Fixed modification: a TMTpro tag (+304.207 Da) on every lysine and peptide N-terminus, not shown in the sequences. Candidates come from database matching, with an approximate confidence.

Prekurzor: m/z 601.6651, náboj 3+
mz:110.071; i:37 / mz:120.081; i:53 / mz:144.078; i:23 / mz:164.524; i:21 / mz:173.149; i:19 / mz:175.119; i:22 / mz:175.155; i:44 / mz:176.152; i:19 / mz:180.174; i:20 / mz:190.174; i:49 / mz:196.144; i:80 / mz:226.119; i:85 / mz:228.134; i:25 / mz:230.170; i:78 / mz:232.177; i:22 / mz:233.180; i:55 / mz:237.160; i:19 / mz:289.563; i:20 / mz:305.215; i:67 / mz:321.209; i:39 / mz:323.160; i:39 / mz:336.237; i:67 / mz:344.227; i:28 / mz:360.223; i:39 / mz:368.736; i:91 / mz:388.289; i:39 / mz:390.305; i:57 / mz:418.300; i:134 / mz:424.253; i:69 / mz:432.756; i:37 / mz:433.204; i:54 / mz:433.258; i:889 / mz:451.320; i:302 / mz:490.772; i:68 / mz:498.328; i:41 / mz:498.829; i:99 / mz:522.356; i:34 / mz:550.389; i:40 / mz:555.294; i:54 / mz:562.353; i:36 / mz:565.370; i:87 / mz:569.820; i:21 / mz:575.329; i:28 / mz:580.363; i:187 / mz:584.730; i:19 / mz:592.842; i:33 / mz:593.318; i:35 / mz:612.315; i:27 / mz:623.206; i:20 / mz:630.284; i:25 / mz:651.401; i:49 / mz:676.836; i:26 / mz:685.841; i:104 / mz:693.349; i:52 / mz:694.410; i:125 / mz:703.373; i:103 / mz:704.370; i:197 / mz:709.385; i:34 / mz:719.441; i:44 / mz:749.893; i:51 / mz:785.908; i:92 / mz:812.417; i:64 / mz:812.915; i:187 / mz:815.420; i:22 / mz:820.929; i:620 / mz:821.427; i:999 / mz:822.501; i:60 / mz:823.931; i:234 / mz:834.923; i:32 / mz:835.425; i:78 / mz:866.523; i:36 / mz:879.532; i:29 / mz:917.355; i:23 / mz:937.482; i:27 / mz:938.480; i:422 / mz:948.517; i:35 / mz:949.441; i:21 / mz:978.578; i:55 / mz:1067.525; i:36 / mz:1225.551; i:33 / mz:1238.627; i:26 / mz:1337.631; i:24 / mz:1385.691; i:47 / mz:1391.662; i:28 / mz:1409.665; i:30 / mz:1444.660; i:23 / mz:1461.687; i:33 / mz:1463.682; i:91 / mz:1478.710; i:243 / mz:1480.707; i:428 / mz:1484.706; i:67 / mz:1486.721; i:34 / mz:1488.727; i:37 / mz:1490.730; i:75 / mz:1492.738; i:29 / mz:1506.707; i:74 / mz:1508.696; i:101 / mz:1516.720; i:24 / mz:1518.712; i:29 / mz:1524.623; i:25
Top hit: LFEEDEREK
Assignment confidence: 99%
Alternatives: none in contention
Modifications: only the fixed ones | Calculated mass: 1801.9707 Da | Mass error: +1.5 ppm | Explained intensity: 33% | Cleavages seen: 8 of 8 | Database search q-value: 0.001 | Observed mass: 1801.973 Da
Peak annotations:
120.081 → F immonium
305.215 → whole tag
360.223 → y3-17^2
368.736 → y3^2
390.305 → a1
418.300 → b1
424.253 → y4-18^2
433.258 → y4^2
451.320 → y1
490.772 → y5^2
555.294 → y6^2
562.353 → y2-18
565.370 → b2
580.363 → y2
612.315 → b7^2
676.836 → b8^2
693.349 → y8^2
694.410 → b3
719.441 → y3-17
938.480 → b5
1067.525 → b6
1238.627 → y7
1385.691 → y8

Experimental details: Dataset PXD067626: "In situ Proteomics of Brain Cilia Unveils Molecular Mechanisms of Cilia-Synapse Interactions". Sample source (organism): Mus musculus. Recorded for this sample: extract: streptavidin-enriched biotinylated proteins; fraction: fraction 2. Digestion of the proteins employed trypsin. Fragmented by HCD.